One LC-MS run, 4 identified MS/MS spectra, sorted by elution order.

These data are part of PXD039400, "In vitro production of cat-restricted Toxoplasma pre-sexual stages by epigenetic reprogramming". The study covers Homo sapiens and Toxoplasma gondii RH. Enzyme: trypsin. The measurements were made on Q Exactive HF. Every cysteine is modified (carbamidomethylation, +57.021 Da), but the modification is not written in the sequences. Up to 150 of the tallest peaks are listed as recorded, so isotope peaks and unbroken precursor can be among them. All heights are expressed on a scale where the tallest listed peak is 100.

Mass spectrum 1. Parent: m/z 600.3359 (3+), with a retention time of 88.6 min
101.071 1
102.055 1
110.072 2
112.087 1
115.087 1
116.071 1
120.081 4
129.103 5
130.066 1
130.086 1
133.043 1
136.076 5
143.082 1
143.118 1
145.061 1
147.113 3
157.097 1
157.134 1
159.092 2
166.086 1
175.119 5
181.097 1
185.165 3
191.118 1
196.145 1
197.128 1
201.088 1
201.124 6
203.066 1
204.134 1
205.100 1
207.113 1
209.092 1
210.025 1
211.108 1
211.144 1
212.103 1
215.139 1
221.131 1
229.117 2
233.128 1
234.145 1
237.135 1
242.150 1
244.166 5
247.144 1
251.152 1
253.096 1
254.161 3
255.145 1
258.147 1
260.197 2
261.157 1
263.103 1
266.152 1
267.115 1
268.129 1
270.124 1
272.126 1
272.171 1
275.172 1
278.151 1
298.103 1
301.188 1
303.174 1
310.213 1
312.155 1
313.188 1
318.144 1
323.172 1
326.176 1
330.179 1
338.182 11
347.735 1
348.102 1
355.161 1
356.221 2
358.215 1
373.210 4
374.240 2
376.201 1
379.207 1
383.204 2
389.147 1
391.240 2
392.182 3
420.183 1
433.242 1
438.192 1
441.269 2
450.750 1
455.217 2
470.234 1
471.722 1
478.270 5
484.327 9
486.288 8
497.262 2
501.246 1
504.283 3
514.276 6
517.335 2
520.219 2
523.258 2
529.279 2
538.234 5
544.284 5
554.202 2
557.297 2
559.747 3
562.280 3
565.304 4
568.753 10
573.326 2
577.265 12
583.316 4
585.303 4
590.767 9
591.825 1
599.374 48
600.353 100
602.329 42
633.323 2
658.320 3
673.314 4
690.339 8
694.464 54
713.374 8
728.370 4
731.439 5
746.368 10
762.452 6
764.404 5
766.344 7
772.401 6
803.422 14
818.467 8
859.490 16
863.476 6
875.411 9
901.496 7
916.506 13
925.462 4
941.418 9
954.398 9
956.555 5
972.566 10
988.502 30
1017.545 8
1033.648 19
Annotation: 175.119 y1 +R, 272.171 y2 +P, 484.327 y4 +VL, 694.464 y6 +PI, 347.735 y6++, 1033.648 y9 +PNK, 517.335 y9++, 229.117 b2 +DL, 392.182 b3 +Y, 766.344 b6 +MKD, 764.404 b13++, 254.161 y2-H2O, 255.145 y2-NH3, 211.108 b2-H2O, 201.124 a2, 310.213 int PIV, 538.234 int YMKD, 112.087 imm R-NH3, 136.076 imm Y
Assignment: DLYMKDPNKPIVLPR
Confidence in the match: 0.99

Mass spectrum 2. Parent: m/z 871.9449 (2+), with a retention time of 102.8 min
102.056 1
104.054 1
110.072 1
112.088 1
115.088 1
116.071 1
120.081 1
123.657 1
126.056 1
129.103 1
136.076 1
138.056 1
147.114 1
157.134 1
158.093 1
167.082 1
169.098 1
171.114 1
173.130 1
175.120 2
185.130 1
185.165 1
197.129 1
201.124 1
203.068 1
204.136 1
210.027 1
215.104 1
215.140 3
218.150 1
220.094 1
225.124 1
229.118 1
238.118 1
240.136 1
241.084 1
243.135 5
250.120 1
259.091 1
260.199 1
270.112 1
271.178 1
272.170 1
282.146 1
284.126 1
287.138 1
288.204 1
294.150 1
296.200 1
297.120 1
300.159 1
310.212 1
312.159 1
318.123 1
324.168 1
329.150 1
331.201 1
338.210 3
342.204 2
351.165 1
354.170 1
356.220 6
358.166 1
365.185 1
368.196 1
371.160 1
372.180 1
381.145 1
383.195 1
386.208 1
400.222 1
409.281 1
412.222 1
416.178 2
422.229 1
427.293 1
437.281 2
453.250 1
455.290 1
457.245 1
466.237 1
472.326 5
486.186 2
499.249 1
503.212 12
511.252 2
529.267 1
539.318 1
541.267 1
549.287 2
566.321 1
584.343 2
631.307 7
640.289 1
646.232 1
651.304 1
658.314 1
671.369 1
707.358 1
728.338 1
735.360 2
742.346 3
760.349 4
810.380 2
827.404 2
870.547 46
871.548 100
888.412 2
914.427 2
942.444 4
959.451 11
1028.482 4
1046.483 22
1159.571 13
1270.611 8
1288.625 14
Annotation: 220.094 y2 +SN, 503.212 y5 +PGE, 631.307 y6 +K, 760.349 y7 +E, 888.412 y8 +Q, 959.451 y9 +A, 1046.483 y10 +S, 1159.571 y11 +L, 1288.625 y12 +E, 243.135 b2 +EL, 356.220 b3 +L, 455.290 b4 +V, 203.068 y2-NH3, 486.186 y5-NH3, 742.346 y7-H2O, 1028.482 y10-H2O, 1270.611 y12-H2O, 225.124 b2-H2O, 338.210 b3-H2O, 437.281 b4-H2O, 566.321 b5-H2O, 102.056 a1, 215.140 a2, 427.293 a4, 173.130 int LS-CO, 201.124 int LS, 229.118 int VE, 284.126 int PGE, 287.138 int SAQ, 329.150 int AQE, 342.204 int LVE, 368.196 int QEK-H2O, 371.160 int PGES, 386.208 int QEK, 400.222 int LSAQ, 412.222 int EKPG, 416.178 int SAQE, 457.245 int AQEK
Assignment: ELLVELSAQEKPGESN
Confidence in the match: 0.99

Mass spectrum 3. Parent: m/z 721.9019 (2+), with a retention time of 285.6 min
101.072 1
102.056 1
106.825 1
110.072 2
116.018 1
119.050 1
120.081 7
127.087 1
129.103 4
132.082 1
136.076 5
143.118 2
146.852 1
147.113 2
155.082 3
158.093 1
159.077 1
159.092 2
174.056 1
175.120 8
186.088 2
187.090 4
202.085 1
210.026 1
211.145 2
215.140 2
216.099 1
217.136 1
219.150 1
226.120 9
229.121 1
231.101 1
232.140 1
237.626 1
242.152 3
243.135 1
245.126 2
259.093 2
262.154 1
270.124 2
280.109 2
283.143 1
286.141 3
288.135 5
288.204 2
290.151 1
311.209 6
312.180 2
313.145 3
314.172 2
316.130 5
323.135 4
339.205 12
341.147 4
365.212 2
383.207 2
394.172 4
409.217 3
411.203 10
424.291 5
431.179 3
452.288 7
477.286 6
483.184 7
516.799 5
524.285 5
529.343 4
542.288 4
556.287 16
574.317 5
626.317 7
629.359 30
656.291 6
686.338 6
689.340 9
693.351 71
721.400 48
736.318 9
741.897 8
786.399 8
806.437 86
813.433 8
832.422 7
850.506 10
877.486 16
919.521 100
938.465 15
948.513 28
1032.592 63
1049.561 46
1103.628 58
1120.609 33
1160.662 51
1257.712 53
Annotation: 175.120 y1 +R, 262.154 y2 +S, 409.217 y3 +F, 556.287 y4 +F, 693.351 y5 +H, 806.437 y6 +L, 919.521 y7 +L, 1032.592 y8 +L, 516.799 y8++, 1103.628 y9 +A, 1160.662 y10 +G, 1257.712 y11 +P, 629.359 y11++, 186.088 b2 +AN, 283.143 b3 +P, 411.203 b5 +GA, 524.285 b6 +L, 245.126 y2-NH3, 323.135 b4-NH3, 394.172 b5-NH3, 158.093 a2, 383.207 a5, 127.087 int PG-CO, 155.082 int PG, 226.120 int PGA, 242.152 int GAL, 339.205 int PGAL, 452.288 int PGALL, 110.072 imm H, 120.081 imm F
Assignment: ANPGALLLHFFSR
Confidence in the match: 0.99

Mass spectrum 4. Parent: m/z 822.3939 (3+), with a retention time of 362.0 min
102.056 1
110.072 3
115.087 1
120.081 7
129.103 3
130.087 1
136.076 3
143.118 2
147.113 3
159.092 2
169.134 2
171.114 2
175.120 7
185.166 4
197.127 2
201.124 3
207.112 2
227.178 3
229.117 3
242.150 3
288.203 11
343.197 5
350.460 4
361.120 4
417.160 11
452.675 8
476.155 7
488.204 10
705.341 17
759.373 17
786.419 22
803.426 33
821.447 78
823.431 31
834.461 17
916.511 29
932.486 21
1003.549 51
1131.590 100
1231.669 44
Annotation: 175.120 y1 +R, 288.203 y2 +L, 803.426 y7, 916.511 y8 +L, 1003.549 y9 +S, 1131.590 y10 +Q, 361.120 b3 +CAE, 476.155 b4 +D, 201.124 int SL, 229.117 int VE, 417.160 int ETAD, 102.056 imm E
Assignment: CAEDASQAAAM(+15.99)LVQSLVETADLR
Confidence in the match: 0.90